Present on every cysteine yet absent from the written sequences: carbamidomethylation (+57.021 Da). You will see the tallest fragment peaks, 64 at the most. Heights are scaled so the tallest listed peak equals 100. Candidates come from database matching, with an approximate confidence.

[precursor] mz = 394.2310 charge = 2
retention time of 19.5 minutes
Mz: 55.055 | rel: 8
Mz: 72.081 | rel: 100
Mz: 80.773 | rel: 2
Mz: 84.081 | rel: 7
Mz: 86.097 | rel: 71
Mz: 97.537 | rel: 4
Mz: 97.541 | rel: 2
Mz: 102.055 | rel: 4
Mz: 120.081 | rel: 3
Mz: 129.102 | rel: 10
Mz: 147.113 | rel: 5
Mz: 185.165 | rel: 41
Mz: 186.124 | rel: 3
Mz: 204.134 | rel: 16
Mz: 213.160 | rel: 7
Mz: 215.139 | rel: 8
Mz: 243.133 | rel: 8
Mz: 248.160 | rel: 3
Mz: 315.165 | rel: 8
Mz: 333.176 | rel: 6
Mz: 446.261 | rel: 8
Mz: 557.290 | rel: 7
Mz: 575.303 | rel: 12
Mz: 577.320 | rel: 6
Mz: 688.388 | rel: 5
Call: VLELEGK
Confidence: 0.99
Modifications: none | Molecular formula: C35H62N8O12 | Calculated monoisotopic mass: 786.4487 Da | Bonds covered: 6 of 6 | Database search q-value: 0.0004
Marked peaks:
72.081 → imm. V
86.097 → imm. L/I
185.165 → a2
204.134 → y2
575.303 → y5
129.102 → y1-H2O
446.261 → y4
315.165 → y3-H2O
243.133 → internal-LE
215.139 → internal-LE-CO
84.081 → imm. K-NH3
213.160 → b2
557.290 → y5-H2O
333.176 → y3
688.388 → y6
147.113 → y1
102.055 → imm. E
186.124 → y2-H2O

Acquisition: The sample was obtained from Homo sapiens. Recorded for this sample: material: neutrophil extracellular trap proteins (nuclease-released); treatment: A23187 (calcium ionophore); dose: 3.8 µM; time: 4 h stimulation; medium: RPMI 1640 with 2% human AB serum. Protease used: trypsin. Mass spectrometer: Q Exactive.